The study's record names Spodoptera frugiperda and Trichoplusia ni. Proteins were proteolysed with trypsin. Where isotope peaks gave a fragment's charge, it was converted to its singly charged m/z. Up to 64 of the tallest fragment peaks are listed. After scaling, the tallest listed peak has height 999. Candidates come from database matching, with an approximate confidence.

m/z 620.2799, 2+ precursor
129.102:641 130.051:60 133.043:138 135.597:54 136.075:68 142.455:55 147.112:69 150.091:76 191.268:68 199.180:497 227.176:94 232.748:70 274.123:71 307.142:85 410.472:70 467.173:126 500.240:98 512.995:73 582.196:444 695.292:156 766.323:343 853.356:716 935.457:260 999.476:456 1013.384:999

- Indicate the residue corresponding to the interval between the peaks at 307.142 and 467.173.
  Spacing 160.031 -> cysteine (C) with carbamidomethylation, residue mass 160.031.

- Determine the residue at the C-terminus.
  Lysine, symbol K.

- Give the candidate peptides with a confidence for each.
  LLC[+57.0215]SAIDC[+57.0215]C[+57.0215]K (99%)

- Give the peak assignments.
  129.10 y_1-H2O
133.04 imm C(cam)
147.11 y_1
199.18 a_2
227.18 b_2
274.12 int LC[+57.0215]
307.14 y_2
467.17 y_3
582.20 y_4
695.29 y_5
766.32 y_6
853.36 y_7
1013.38 y_8

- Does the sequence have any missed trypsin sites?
  No missed cleavages.